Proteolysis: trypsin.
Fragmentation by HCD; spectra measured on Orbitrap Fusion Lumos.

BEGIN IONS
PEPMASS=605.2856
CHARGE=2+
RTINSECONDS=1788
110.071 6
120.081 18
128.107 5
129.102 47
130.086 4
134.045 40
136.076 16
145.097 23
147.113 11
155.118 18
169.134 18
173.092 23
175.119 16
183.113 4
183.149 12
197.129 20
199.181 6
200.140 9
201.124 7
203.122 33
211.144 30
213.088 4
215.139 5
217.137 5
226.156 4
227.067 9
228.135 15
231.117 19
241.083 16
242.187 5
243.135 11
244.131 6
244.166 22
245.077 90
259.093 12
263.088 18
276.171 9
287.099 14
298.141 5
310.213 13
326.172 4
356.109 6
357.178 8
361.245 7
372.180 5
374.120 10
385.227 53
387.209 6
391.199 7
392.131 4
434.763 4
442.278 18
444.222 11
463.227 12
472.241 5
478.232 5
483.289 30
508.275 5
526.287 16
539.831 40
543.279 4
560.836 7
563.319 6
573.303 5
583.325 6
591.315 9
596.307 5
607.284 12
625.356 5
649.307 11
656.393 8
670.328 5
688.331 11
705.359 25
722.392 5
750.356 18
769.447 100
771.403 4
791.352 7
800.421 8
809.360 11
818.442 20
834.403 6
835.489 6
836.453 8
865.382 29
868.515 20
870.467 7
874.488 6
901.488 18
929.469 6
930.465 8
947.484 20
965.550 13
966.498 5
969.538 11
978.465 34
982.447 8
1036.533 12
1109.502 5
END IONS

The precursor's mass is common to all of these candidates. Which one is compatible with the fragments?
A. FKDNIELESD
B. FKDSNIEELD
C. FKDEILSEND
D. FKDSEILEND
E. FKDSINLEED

E = FKDSINLEED. Looking at matched b and y ions, we get 3 for A, 6 for B, 3 for C, 4 for D and 10 for E.

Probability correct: 99%
Annotated peaks:
ion	m/z
y2-H2O+	245.077
y1+	134.045
b6+	705.359
b7+	818.442
b8+	947.484
y2+	263.088
imm(F)	120.081
b6-NH3+	688.331
y3-H2O+	374.120
b5+	591.315
b2+	276.171
internal NLE	357.178
b8-NH3+	930.465
b3+	391.199
a5+	563.319
b8-H2O+	929.469
internal LEE	372.180
b5-H2O+	573.303
b4+	478.232
y3+	392.131